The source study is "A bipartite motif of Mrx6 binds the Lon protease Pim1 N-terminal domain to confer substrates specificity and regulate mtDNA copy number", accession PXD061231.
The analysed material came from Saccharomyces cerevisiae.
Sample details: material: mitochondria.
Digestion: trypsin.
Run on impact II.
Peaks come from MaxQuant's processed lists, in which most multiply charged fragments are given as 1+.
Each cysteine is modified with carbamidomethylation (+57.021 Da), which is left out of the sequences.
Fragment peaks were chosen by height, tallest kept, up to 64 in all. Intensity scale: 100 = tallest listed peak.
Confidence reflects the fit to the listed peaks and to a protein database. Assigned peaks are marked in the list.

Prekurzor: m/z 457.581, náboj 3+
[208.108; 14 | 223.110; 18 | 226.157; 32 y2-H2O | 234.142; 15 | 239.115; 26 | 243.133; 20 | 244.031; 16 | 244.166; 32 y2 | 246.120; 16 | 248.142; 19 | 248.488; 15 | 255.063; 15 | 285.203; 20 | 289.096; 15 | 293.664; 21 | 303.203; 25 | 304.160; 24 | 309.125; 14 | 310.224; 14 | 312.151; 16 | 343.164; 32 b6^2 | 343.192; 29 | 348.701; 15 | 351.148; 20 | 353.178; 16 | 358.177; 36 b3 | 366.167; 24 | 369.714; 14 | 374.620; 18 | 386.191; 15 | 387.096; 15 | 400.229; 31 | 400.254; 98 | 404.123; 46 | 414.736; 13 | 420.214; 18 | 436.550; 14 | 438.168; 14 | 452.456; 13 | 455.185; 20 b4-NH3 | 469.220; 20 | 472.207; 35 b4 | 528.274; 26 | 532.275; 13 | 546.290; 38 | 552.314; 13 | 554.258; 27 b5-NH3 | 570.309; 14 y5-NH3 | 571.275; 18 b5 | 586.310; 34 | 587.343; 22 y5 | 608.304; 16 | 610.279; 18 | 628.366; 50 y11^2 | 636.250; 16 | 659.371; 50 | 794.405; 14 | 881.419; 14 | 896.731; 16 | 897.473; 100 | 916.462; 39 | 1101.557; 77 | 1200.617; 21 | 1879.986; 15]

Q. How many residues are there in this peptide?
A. The peptide is 12 residues long.

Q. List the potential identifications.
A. DKNNVNVETIPK [99%]

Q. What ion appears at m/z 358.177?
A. Ion: b3. m/z: 358.177. Corresponds to the first 3 residues (DKN), charge 1+.

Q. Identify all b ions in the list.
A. b3, b4, b5 and b6.

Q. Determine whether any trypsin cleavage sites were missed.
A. 1 found, after K2.